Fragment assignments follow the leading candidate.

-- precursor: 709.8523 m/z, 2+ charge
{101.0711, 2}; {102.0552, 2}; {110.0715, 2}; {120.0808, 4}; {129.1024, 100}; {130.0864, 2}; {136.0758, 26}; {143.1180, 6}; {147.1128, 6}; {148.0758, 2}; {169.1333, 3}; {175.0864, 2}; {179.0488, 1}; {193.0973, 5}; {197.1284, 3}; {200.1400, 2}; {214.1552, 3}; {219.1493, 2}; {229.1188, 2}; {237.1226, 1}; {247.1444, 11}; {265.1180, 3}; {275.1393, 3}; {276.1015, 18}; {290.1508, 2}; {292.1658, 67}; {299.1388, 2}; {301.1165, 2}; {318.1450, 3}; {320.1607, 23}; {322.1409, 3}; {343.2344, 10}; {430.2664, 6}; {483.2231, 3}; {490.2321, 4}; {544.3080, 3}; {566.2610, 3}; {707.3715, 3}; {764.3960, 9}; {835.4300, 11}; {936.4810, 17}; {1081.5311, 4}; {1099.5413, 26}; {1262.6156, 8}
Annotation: 147.1128 is y1, 343.2344 is y3, 430.2664 is y4, 544.3080 is y5, 707.3715 is y6, 764.3960 is y7, 835.4300 is y8, 936.4810 is y9, 1099.5413 is y10, 1262.6156 is y11, 320.1607 is b2, 483.2231 is b3, 130.0864 is y1-NH3, 1081.5311 is y10-H2O, 566.2610 is b4-H2O, 129.1024 is a1, 292.1658 is a2, 169.1333 is internal PV-CO, 197.1284 is internal PV, 237.1226 is internal YT-CO, 265.1180 is internal YT, 136.0758 is imm(Y)
Putative IDs: {"(cam)-VYYTAGYNSPVK": "favoured, 80%", "something else": "outside chance, 20%"}
Neutral mass: 1417.690 Da

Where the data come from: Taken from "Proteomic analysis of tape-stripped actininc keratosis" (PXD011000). The sample under study is from Homo sapiens. Conditions of this sample: material: skin stratum corneum (tape strip); clinical group: actinic keratosis lesion. The protease here was trypsin. Acquisition: HCD on Q Exactive.